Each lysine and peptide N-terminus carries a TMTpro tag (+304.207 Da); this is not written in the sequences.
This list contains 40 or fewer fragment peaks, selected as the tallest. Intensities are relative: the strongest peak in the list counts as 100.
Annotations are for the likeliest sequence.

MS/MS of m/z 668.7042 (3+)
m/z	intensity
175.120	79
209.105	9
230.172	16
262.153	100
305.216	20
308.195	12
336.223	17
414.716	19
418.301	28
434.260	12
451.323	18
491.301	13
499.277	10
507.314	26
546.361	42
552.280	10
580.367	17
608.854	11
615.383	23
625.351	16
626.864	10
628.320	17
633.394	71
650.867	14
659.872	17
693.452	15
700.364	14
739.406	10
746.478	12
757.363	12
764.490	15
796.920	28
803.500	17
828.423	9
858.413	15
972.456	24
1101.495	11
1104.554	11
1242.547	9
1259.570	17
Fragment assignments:
451.323,y1 +K
580.367,y2 +E
693.452,y3 +I
764.490,y4 +A
434.260,b1 +E
700.364,b3 +HE
828.423,b4 +Q
414.716,b4 2+
552.280,b6 2+ +FQ
746.478,y4-H2O
305.216,tag ion
Top candidate: EHEQFQHAIEK - confident
Formula: C77[13C]14H140N20[15N]4O26 | Precursor mass error: +9.3 ppm | Bonds covered: 8 of 10 | Source protein: Triple functional domain protein (Trio, Q0KL02) | Location: 949-959 | Protein's organism: Mus musculus | Precursor neutral mass: 2003.091 Da | Order not fixed by the main ion series: H2-E3, F5-Q6

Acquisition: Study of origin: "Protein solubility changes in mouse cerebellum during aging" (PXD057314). Taxon: Mus musculus. Sample conditions: run type: fraction series; material: cerebellum; fraction: 54. For digestion, trypsin was used. Precursors were fragmented using HCD; instrument: Orbitrap Exploris 480.